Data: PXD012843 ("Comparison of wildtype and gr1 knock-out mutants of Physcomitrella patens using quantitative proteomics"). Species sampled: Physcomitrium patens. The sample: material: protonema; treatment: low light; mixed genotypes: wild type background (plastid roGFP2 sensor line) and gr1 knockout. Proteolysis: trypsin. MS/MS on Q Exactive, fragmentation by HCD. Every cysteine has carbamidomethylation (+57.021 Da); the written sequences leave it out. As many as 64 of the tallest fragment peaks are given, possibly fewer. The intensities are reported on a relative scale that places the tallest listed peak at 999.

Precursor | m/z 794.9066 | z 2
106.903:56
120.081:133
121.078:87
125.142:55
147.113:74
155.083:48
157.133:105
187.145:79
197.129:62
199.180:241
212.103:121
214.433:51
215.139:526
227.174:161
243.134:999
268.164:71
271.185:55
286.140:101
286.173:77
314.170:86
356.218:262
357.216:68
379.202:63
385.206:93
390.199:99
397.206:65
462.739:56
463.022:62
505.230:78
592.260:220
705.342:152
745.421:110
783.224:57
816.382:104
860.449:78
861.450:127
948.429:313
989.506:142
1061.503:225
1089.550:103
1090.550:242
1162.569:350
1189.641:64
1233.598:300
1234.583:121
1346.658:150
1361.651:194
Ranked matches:
#1 LELATLDQISDNEK [near certain, 99%]
Elemental formula: C67H113N17O27
Monoisotopic mass: 1587.7992 Da
Species: Physcomitrium patens
Measured neutral mass: 1587.799 Da
Residues whose order the peaks leave open: L1-E2, D7-Q8, N12-E13
Peak labels:
106.903:56 [unknown]
120.081:133 [unknown]
121.078:87 [unknown]
125.142:55 [unknown]
147.113:74 [y1]
155.083:48 [unknown]
157.133:105 [unknown]
187.145:79 [unknown]
197.129:62 [unknown]
199.180:241 [unknown]
212.103:121 [unknown]
214.433:51 [unknown]
215.139:526 [a2]
227.174:161 [unknown]
243.134:999 [b2]
268.164:71 [unknown]
271.185:55 [unknown]
286.140:101 [unknown]
286.173:77 [unknown]
314.170:86 [internal ELA]
356.218:262 [b3]
357.216:68 [unknown]
379.202:63 [unknown]
385.206:93 [unknown]
390.199:99 [y3]
397.206:65 [unknown]
462.739:56 [unknown]
463.022:62 [unknown]
505.230:78 [y4]
592.260:220 [y5]
705.342:152 [y6]
745.421:110 [unknown]
783.224:57 [unknown]
816.382:104 [y7-NH3]
860.449:78 [unknown]
861.450:127 [unknown]
948.429:313 [y8]
989.506:142 [unknown]
1061.503:225 [y9]
1089.550:103 [unknown]
1090.550:242 [unknown]
1162.569:350 [y10]
1189.641:64 [unknown]
1233.598:300 [y11]
1234.583:121 [unknown]
1346.658:150 [unknown]
1361.651:194 [unknown]